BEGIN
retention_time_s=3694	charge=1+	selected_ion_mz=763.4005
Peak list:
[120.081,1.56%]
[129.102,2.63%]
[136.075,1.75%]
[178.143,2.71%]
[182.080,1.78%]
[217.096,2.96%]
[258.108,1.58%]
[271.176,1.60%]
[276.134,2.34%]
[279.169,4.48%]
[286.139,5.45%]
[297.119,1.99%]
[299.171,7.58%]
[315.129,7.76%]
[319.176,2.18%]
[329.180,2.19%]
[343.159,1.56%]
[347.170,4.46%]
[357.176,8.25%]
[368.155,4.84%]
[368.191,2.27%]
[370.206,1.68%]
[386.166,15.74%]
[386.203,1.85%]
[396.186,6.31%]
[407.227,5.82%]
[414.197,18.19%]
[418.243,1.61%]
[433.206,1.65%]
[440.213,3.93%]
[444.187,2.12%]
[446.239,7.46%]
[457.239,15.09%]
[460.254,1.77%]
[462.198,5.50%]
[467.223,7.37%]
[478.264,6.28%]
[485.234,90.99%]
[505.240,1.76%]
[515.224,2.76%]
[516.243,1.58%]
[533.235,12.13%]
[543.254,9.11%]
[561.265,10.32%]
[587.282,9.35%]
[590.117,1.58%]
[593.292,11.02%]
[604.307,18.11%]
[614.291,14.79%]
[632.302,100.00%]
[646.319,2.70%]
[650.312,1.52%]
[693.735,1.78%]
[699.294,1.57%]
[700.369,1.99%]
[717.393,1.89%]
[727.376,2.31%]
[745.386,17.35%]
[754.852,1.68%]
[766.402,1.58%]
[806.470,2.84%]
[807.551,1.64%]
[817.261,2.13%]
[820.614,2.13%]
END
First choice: VADAGAFL, probability 98%
Mods: none
Chemical formula: C35H54N8O11
Calculated monoisotopic mass: 762.3912 Da
Mass error: +2.6 ppm
Bonds covered: 6 of 7
Ion assignments: {"120.081": "imm(F)", "258.108": "ADA internal", "276.134": "GAF internal", "279.169": "y2", "286.139": "b3", "315.129": "ADAG internal", "329.180": "a4", "347.170": "AGAF internal", "357.176": "b4", "386.203": "a5", "396.186": "b5-H2O", "407.227": "y4", "414.197": "b5", "457.239": "a6", "467.223": "b6-H2O", "478.264": "y5", "485.234": "b6", "593.292": "y6", "604.307": "a7", "614.291": "b7-H2O", "632.302": "b7", "646.319": "y7-H2O", "745.386": "precursor-H2O"}

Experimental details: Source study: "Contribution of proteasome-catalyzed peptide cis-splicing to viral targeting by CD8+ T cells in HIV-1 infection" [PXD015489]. The biological material was derived from Homo sapiens. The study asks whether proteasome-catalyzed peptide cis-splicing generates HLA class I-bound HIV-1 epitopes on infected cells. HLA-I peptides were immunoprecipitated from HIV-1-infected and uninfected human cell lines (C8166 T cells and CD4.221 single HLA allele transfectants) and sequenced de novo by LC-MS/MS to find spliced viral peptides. Recorded for this sample: strain: C8166; material: T cell line cells; treatment: uninfected; extract: HLA class I-bound peptides (W6/32 immunoprecipitation). Sample preparation did not include digestion with a protease. Spectra from Orbitrap Fusion Lumos.